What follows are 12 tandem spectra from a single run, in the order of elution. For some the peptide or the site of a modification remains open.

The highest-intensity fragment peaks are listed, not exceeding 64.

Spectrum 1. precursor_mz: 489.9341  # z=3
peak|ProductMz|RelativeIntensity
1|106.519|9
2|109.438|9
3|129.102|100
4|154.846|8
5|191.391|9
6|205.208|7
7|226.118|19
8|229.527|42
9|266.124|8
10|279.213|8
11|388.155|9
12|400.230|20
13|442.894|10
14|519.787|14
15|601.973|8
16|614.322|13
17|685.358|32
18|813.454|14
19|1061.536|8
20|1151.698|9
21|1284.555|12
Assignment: VKSDPQKAVDQPR
How sure: fairly high, 90%
Not ruled out: none found
Error: -2.5 ppm | Protein match: Methyl-CpG-binding domain protein 3 (MBD3, O95983) | Taxon: Homo sapiens
What each peak is: 400.23 y3; 519.79 y9²⁺; 614.32 y5; 685.36 y6; 813.45 y7

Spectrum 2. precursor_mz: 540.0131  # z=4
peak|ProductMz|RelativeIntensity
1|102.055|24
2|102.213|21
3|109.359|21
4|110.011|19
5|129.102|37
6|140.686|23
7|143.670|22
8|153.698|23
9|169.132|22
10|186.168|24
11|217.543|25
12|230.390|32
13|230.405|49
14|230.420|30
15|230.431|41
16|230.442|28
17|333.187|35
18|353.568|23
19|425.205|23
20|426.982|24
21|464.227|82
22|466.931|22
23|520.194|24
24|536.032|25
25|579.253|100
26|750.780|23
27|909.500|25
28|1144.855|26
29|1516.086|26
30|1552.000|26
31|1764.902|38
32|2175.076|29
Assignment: TAGRPGKENINDEPVDMSAR
How sure: low, 60%
Not ruled out: none found
What each peak is: 102.06 immonium E; 333.19 y3; 464.23 y4; 579.25 y5

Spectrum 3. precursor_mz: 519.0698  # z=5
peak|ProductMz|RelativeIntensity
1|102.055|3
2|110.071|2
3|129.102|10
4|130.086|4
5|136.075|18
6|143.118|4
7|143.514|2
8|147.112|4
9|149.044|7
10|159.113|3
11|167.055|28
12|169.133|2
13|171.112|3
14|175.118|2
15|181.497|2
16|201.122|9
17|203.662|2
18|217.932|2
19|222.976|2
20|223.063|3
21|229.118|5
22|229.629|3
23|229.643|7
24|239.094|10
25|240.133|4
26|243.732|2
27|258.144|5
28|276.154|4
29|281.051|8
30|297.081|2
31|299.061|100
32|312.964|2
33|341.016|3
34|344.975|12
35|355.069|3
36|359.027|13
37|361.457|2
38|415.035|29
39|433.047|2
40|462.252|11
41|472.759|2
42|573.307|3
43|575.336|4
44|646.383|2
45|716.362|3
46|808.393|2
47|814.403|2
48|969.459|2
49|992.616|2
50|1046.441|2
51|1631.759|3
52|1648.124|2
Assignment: YGFREGQGLGKHEQGLSTALSVEK
How sure: low, 60%
Not ruled out: none found
What each peak is: 102.06 immonium E; 110.07 immonium H; 129.10 y1-H2O; 130.09 y1-NH3; 136.08 immonium Y; 147.11 y1; 258.14 y2-H2O; 276.15 y2; 462.25 y4; 575.34 y5; 646.38 y6

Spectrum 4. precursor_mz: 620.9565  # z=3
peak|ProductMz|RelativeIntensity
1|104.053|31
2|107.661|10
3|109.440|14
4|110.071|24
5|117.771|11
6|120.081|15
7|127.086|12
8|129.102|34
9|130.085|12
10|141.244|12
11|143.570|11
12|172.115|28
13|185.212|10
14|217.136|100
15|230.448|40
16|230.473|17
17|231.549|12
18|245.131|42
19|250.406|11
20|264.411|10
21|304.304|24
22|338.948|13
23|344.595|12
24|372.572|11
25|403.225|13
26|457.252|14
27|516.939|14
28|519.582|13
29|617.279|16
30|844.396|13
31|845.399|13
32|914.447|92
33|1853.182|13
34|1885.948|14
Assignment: MLLYEC[Carbamidomethyl]HPTVC[Carbamidomethyl]PAGGR
How sure: fairly high, 90%
Not ruled out: none found
Error: -0.2 ppm | Protein match: Histone-lysine N-methyltransferase, H3 lysine-36 specific (NSD1, Q96L73) | Taxon: Homo sapiens
What each peak is: 104.05 immonium M; 110.07 immonium H; 217.14 a2; 245.13 b2; 457.25 y5; 617.28 y6; 914.45 y9

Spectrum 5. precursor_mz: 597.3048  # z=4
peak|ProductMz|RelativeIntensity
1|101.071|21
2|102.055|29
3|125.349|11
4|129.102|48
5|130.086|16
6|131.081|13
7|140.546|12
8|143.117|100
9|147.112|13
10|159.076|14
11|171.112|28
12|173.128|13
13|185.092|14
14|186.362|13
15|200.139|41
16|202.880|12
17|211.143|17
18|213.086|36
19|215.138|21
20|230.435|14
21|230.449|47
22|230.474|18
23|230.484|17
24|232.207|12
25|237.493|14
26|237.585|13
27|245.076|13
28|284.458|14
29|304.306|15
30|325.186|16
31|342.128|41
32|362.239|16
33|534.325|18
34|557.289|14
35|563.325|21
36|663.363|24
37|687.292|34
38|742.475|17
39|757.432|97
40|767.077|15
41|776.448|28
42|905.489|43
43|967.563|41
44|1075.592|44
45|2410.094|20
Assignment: AVKEEGQDPDEIGIELEATSKK
How sure: fairly high, 90%
Not ruled out: none found
Error: -0.4 ppm | Protein match: Scaffold attachment factor B2 (SAFB2, Q14151) | Taxon: Homo sapiens
What each peak is: 101.07 immonium Q; 102.06 immonium E; 129.10 y1-H2O; 130.09 y1-NH3; 143.12 a2; 147.11 y1; 171.11 b2; 342.13 internal-PDE; 362.24 y3; 534.33 y5; 557.29 b5; 663.36 y6; 776.45 y7; 905.49 y8; 1075.59 y10

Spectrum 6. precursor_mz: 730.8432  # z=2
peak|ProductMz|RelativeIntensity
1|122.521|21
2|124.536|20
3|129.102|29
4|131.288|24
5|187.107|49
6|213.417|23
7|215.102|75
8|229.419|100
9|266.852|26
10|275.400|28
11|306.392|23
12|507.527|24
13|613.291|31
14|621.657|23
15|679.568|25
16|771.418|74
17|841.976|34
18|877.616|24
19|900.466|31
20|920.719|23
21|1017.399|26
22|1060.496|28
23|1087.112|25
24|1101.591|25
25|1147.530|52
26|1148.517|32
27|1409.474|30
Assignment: VDVSC[Carbamidomethyl]EPLEGVEK
How sure: fairly high, 90%
Not ruled out: none found
Error: -10.0 ppm | Protein match: TP53-binding protein 1 (TP53BP1, Q12888) | Taxon: Homo sapiens
What each peak is: 129.10 y1-H2O; 187.11 a2; 215.10 b2; 771.42 y7; 900.47 y8; 1060.50 y9; 1147.53 y10

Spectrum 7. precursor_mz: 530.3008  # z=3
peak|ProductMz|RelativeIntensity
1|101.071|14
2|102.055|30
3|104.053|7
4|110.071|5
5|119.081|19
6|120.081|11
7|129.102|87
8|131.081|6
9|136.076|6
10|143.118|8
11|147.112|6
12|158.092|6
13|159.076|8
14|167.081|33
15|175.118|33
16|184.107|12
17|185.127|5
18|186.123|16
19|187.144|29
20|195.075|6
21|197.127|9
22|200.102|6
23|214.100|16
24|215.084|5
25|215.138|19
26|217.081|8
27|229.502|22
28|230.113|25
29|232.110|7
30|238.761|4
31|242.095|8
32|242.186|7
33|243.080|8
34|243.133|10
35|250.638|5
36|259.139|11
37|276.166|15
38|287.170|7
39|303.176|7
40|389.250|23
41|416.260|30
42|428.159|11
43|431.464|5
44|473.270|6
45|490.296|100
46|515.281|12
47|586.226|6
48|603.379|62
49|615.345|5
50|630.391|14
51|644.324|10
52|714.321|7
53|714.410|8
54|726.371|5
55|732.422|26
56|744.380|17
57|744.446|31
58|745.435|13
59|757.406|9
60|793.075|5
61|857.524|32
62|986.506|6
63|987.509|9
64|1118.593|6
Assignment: TQLKGSELEITLTR
How sure: high, 99%
Not ruled out: none found
Error: -1.6 ppm | Protein match: Isoleucine--tRNA ligase, cytoplasmic (IARS1, P41252) | Taxon: Homo sapiens
What each peak is: 101.07 immonium Q; 102.06 immonium E; 158.09 y1-NH3; 175.12 y1; 186.12 y3-H2O²⁺; 230.11 b2; 259.14 y2-NH3; 276.17 y2; 389.25 y3; 473.27 y4-NH3; 490.30 y4; 603.38 y5; 615.35 b6; 714.41 y6-H2O; 726.37 b7-H2O; 732.42 y6; 744.38 b7; 986.51 b9; 1118.59 y10

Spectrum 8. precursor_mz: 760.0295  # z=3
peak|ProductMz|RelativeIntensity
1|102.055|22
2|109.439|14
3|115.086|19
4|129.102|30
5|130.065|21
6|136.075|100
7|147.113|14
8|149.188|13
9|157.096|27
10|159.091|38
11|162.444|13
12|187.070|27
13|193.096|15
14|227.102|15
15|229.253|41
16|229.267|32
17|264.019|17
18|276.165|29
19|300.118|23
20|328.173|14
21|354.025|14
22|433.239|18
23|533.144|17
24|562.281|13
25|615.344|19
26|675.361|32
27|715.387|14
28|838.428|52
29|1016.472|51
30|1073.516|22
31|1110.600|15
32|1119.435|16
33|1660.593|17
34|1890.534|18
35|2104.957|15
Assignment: KMQASPEYQDYVYLEGTQK
How sure: fairly high, 90%
Not ruled out: none found
Error: +1.9 ppm | Protein match: Rho GTPase-activating protein 35 (ARHGAP35, Q9NRY4) | Taxon: Homo sapiens
What each peak is: 102.06 immonium E; 129.10 y1-H2O; 136.08 immonium Y; 147.11 y1; 433.24 y4; 562.28 y5; 675.36 y6; 838.43 y7

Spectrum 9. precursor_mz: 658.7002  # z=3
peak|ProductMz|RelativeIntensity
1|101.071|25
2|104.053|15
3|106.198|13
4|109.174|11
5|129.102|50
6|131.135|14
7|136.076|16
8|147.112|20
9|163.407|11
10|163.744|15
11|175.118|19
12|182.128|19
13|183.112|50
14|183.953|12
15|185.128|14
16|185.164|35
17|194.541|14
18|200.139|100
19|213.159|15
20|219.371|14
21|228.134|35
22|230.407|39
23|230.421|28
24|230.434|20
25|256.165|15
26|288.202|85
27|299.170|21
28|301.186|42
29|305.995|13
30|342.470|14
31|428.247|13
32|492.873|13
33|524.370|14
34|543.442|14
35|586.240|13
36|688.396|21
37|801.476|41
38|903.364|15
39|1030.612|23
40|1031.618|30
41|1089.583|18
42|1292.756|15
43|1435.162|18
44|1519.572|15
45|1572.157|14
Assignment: QVLSGSGESVTKLTLADLR
How sure: fairly high, 90%
Not ruled out: none found
Error: -0.3 ppm | Protein match: Transcription termination factor 2 (TTF2, Q9UNY4) | Taxon: Homo sapiens
What each peak is: 101.07 a1; 175.12 y1; 200.14 a2; 228.13 b2; 288.20 y2; 428.25 b4; 688.40 y6; 801.48 y7; 1030.61 y9

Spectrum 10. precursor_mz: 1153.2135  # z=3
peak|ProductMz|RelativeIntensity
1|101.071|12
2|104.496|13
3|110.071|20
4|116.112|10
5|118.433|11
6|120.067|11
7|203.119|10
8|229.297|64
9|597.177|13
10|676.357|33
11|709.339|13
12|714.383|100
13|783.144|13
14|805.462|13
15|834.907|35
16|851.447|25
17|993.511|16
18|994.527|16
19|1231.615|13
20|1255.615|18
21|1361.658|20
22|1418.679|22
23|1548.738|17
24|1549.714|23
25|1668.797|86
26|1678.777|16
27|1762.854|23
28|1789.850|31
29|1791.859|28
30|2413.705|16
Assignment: VRAAMFPETLDEGMQIPSTQFDAAHPTNVQR
How sure: fairly high, 90%
Not ruled out: none found
Error: -10.6 ppm | Protein match: Catenin beta-1 (CTNNB1, P35222) | Taxon: Homo sapiens
What each peak is: 101.07 immonium Q; 110.07 immonium H; 676.36 b6; 709.34 b13²⁺; 714.38 y6; 834.91 y15²⁺; 851.45 y7; 993.51 y9; 1231.62 b11; 1255.62 y11; 1548.74 b14; 1668.80 y15; 1789.85 b16

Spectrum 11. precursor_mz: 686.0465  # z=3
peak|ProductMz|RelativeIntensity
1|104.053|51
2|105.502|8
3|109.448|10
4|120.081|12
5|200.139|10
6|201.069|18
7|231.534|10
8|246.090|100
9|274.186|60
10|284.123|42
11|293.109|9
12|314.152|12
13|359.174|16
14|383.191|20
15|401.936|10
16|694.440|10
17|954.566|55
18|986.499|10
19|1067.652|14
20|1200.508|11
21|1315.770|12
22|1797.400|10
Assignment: MNLPGEVTFLPLNKLDVR
How sure: fairly high, 90%
Not ruled out: none found
Error: -0.5 ppm | Protein match: Structural maintenance of chromosomes protein 3 (SMC3, Q9UQE7) | Taxon: Homo sapiens
What each peak is: 104.05 immonium M; 120.08 immonium F; 246.09 b2; 274.19 y2; 284.12 internal-PGE; 359.17 b3; 383.19 internal-PGEV; 954.57 y8; 1067.65 y9; 1315.77 y11

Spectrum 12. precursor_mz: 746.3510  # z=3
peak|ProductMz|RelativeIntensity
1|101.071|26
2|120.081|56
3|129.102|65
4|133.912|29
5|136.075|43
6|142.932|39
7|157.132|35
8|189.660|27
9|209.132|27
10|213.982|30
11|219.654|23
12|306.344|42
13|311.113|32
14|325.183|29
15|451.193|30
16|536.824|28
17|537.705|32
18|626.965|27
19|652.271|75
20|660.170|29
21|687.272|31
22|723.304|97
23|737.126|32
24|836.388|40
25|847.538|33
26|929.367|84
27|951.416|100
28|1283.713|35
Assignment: C[Carbamidomethyl]VQEAEETLLIDIASNSGC[Carbamidomethyl]K
How sure: fairly high, 90%
Not ruled out: none found
Error: -1.8 ppm | Protein match: Inositol polyphosphate 5-phosphatase OCRL (OCRL, Q01968) | Taxon: Homo sapiens
What each peak is: 101.07 immonium Q; 129.10 y1-H2O; 451.19 y4; 652.27 y6; 723.30 y7; 836.39 y8; 929.37 b8-H2O; 951.42 y9

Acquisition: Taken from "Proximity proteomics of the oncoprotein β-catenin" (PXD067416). The sample material stems from Homo sapiens. Recorded for this sample: strain: HEK293T; material: cells, streptavidin pull-down of biotinylated proteins; treatment: biotin; dose: 500 µM biotin; time: 0.5 h biotin labelling; medium: DMEM with 10% fetal bovine serum. Protease: trypsin. Instrument and fragmentation method: LTQ Orbitrap Velos, HCD.